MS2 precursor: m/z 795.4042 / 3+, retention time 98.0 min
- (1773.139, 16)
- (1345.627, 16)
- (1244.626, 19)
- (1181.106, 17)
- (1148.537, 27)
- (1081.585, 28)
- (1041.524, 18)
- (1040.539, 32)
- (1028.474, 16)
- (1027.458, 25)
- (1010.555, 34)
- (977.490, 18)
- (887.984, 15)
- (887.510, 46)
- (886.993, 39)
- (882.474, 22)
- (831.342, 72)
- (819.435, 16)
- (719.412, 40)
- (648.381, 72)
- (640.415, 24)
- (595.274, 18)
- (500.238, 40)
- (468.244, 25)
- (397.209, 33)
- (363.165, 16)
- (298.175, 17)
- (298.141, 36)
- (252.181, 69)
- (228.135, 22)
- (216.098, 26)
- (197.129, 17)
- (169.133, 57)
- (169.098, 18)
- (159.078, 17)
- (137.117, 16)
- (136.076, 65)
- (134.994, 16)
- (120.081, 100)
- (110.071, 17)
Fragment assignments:
y2 +PK(+8)	252.181
y6	648.381
y7 +A	719.412
y8 +Y	882.474
y10 +GT	1040.539
y12 +GF	1244.626
b2 +LN	228.135
b7	831.342
b9 +PV	1027.458
y1-H2O	137.117
internal GFGT	363.165
imm H	110.071
imm F	120.081
imm Y	136.076
ID: LNDGHFM(ox)PVLGFGTYAPAEVPK(+8) [very likely]
Formula: C104[13C]6H162N24[15N]2O31S
Monoisotopic mass: 2383.1762 Da
Intensity explained: 47%
Backbone bonds with an ion: 9 of 21
Observed mass: 2383.191 Da
Order not fixed by the main ion series: L1-N2, D3-M7, P8-V9, G11-F12, G13-T14, P17-V20, P21-K22

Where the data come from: The sample comes from Homo sapiens. The sample: strain: SNU-1; material: cells; health: stomach cancer; fraction: fraction 7. Digestion enzyme: trypsin. The measurements used Q Exactive as the mass spectrometer and HCD for fragmentation.